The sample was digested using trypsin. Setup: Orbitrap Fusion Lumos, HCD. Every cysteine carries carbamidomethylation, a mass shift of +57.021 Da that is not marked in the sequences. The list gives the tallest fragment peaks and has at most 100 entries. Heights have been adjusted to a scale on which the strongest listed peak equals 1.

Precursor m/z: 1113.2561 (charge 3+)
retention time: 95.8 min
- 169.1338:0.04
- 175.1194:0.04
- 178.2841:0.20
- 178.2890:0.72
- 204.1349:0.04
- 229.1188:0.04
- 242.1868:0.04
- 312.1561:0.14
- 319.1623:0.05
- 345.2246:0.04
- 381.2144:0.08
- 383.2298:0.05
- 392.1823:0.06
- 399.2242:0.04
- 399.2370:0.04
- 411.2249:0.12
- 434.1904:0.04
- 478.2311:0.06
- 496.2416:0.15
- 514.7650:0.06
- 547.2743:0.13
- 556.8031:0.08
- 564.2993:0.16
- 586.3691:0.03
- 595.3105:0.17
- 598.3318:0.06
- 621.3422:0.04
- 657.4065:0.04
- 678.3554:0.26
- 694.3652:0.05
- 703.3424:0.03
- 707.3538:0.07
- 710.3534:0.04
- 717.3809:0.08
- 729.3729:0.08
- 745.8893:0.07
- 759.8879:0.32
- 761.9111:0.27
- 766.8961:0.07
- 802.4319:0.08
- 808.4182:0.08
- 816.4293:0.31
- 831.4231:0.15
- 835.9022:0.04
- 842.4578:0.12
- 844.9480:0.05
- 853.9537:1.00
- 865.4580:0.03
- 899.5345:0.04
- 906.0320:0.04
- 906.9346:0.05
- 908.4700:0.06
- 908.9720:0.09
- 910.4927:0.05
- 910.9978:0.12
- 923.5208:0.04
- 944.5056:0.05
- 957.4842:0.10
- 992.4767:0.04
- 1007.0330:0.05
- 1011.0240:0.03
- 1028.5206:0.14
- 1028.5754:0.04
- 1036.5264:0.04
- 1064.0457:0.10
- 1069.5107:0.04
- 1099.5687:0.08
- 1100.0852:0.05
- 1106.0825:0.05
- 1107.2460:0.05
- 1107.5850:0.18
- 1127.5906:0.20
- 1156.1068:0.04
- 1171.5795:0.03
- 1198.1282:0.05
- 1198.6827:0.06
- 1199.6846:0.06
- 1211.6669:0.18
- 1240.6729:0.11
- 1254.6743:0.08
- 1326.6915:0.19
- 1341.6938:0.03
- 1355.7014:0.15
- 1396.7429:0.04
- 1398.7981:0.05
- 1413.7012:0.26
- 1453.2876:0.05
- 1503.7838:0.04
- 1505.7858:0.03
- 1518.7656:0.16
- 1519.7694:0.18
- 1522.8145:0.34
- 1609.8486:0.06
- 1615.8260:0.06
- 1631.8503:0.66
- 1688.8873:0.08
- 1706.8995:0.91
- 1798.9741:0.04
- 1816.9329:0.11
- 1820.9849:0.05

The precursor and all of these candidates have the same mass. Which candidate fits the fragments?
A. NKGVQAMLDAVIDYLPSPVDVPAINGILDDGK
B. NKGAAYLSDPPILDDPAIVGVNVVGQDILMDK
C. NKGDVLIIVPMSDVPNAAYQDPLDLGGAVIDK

A fits best. Matched ions (b and y): 35 for A, 2 for B and 2 for C.

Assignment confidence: 99%
Annotated peaks: 204.1349 [y2], 319.1623 [y3], 434.1904 [y4], 547.2743 [y5], 717.3809 [y7], 831.4231 [y8], 944.5056 [y9], 556.8031 [y11^2+], 1211.6669 [y12], 1326.6915 [y13], 1522.8145 [y15], 761.9111 [y15^2+], 1609.8486 [y16], 1706.8995 [y17], 853.9537 [y17^2+], 910.4927 [y18^2+], 1106.0825 [y21^2+], 399.2370 [b4], 598.3318 [b6], 729.3729 [b7], 842.4578 [b8], 957.4842 [b9], 1028.5206 [b10], 514.7650 [b10^2+], 1127.5906 [b11], 564.2993 [b11^2+], 1240.6729 [b12], 1355.7014 [b13], 678.3554 [b13^2+], 1518.7656 [b14], 759.8879 [b14^2+], 1631.8503 [b15], 816.4293 [b15^2+], 908.4700 [b17^2+], 1064.0457 [b20^2+], 1505.7858 [y15-NH3], 1688.8873 [y17-H2O], 844.9480 [y17-H2O^2+], 1107.2460 [precursor-H2O^3+], 1107.5850 [precursor-NH3^3+], 229.1188 [int. LD], 312.1561 [int. PVD], 381.2144 [int. PSPV], 392.1823 [int. IDY], 399.2242 [int. LDAV], 411.2249 [int. PVDV], 496.2416 [int. PSPVD], 595.3105 [int. PSPVDV], 908.9720 [b17^2+ M+1], 1519.7694 [b14 M+1]